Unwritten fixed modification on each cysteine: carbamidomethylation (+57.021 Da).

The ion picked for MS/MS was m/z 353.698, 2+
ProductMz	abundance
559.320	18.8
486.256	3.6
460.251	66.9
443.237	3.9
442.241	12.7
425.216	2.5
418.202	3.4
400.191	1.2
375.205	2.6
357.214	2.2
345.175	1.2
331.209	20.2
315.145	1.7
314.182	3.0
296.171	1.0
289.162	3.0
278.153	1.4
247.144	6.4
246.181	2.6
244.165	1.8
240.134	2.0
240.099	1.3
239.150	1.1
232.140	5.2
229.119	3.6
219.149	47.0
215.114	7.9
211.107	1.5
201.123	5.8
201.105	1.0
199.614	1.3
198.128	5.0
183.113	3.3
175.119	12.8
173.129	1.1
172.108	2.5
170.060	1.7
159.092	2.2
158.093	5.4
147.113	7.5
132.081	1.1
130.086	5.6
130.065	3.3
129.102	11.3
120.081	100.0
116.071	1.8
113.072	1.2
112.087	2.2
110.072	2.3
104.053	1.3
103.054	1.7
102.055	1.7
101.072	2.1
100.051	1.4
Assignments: no assignments
Peptide call: unknown
Precursor neutral mass: 705.381 Da

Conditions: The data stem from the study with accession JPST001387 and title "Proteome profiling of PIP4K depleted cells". Sample origin: Homo sapiens. Conditions of this sample: strain: U2OS; material: cells. The protease here was trypsin. Source instrument: Q Exactive.